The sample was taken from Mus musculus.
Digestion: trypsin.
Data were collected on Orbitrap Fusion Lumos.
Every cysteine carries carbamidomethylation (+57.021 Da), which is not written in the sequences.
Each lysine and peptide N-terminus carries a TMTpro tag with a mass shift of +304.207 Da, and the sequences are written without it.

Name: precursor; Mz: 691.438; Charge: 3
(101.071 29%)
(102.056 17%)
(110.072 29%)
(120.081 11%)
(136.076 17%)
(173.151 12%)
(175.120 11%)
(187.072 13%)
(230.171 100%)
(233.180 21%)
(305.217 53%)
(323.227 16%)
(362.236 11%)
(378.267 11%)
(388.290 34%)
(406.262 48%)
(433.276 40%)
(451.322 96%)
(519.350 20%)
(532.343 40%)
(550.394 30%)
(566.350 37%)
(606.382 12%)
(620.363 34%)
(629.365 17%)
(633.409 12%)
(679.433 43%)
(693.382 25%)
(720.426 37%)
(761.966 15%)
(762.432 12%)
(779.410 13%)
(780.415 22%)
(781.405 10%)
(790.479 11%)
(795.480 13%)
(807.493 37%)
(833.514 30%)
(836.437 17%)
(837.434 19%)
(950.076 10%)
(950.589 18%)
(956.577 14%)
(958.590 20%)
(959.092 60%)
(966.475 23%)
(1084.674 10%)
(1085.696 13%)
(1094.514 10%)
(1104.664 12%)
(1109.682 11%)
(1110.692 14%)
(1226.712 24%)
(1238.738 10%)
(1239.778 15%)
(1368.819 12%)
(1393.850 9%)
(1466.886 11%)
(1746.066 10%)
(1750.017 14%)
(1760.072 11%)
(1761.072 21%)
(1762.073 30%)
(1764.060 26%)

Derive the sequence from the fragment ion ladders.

The 3+ precursor ion, m/z 691.438, has neutral mass 2071.292 Da.

The y series goes from the C-terminus, and its starting value is water plus a proton (19.018):
y1 451.322: +432.304 = K(+304.21)
y2 550.394: +99.072 = V
y3 679.433: +129.039 = E
y4 807.493: +128.060 = Q
y5 1239.778: +432.285 = K(+304.21)
Subtract the last y ion from the whole peptide (MH+): 832.52 = a gap of unknown composition

b series (read from the N-terminus; start 1.007, a proton):
b1 406.262: +405.255 = T with the terminal +304.21
b2 519.350: +113.088 = L/I
b3 606.382: +87.032 = S
b4 720.426: +114.044 = N
b5 833.514: +113.088 = L/I

The peptide TISNLKQEVK is the match, with a theoretical mass of 2071.282 Da. The steps do not tell L from I, so the letters chosen there are not shown by the ladders.

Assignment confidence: 99%
Fragment matches: y1 (451.322); y2 (550.394); y3 (679.433); y4 (807.493); y5 (1239.778); b1 (406.262); b2 (519.350); b3 (606.382); b4 (720.426); b5 (833.514); b6²⁺ (633.409); b7 (1393.850); b8²⁺ (761.966); a1 (378.267); immonium Q (101.071); immonium E (102.056); whole tag (305.217)